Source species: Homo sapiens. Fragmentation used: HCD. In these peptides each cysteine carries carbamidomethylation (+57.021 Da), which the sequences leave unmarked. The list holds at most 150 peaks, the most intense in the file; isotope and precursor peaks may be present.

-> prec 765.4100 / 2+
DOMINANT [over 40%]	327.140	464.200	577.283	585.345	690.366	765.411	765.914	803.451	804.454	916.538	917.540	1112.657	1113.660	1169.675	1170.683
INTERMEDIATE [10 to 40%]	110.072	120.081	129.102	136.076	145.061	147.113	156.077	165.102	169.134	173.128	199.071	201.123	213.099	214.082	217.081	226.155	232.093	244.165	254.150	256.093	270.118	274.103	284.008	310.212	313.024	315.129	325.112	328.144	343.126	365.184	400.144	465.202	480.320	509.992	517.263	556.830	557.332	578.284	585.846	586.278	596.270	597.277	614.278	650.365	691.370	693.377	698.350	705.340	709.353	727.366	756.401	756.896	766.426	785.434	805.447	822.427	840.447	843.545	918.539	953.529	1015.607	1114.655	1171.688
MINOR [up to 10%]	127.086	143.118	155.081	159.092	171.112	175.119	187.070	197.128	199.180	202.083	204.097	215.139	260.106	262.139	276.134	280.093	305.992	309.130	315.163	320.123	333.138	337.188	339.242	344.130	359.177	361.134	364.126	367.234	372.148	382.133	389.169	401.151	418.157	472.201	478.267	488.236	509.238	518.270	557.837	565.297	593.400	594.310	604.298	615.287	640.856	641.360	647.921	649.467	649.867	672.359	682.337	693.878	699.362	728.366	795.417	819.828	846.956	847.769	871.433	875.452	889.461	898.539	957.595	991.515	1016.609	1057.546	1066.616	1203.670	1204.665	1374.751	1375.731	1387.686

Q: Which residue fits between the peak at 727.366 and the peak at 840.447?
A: Between the peaks lies a gap of 113.081, matching leucine or isoleucine (L/I), for which the residue mass is 113.084.

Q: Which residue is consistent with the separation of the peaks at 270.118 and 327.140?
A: The gap is 57.022, which matches glycine (G), residue mass 57.021.

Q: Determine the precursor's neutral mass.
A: Applying (m/z − 1.00728) × 2 yields 1528.805 Da.

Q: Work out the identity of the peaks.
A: [(803.451, "y8"), (464.200, "y5"), (690.366, "y7"), (1112.657, "y11"), (916.538, "y9"), (577.283, "y6"), (765.914, "precursor^2+ iso1"), (765.411, "precursor^2+"), (1169.675, "y12"), (327.140, "y4"), (1113.660, "y11 iso1"), (804.454, "y8 iso1"), (585.345, "y12^2+"), (1170.683, "y12 iso1"), (917.540, "y9 iso1"), (556.830, "y11^2+"), (691.370, "y7 iso1"), (400.144, "b5-18"), (557.332, "y11^2+ iso1"), (156.077, "y1"), (465.202, "y5 iso1"), (1015.607, "y10"), (232.093, "b3"), (578.284, "y6 iso1"), (585.846, "y12^2+ iso1"), (214.082, "b3-18"), (343.126, "b4-18"), (756.896, "precursor-17^2+"), (709.353, "b8-18"), (596.270, "b7-18"), (727.366, "b8"), (274.103, "int(GSE)"), (169.134, "int(PV-28)"), (110.072, "immonium H"), (199.071, "int(SE-18)"), (693.377, "y14^2+"), (756.401, "precursor-18^2+"), (145.061, "b2"), (614.278, "b7"), (254.150, "int(GPV)"), (650.365, "b14-18^2+"), (217.081, "int(SE)"), (1114.655, "y11 iso2"), (328.144, "y4 iso1"), (213.099, "y2"), (270.118, "y3"), (918.539, "y9 iso2"), (1171.688, "y12 iso2"), (597.277, "b7-18 iso1"), (822.427, "b9-18"), (256.093, "int(GSE-18)"), (840.447, "b9"), (310.212, "int(PVL)"), (953.529, "b10"), (1374.751, "b15"), (197.128, "int(PV)"), (1066.616, "b11"), (367.234, "int(GPVL)"), (640.856, "y13-18^2+"), (649.867, "y13^2+"), (155.081, "int(GP)"), (1203.670, "b12"), (693.878, "y14^2+ iso1"), (418.157, "b5"), (1204.665, "b12 iso1"), (699.362, "a8"), (557.837, "y11^2+ iso2"), (649.467, "int(PVLLLL)"), (309.130, "y4-18"), (1016.609, "y10 iso1"), (187.070, "int(EG)"), (641.360, "y13-18^2+ iso1"), (344.130, "b4-18 iso1"), (333.138, "a4"), (401.151, "b5-18 iso1"), (361.134, "b4"), (204.097, "a3"), (728.366, "b8 iso1"), (127.086, "int(GP-28)")]

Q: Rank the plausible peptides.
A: SGSEGPVLLLLHGGGH
Confidence in the match: 0.99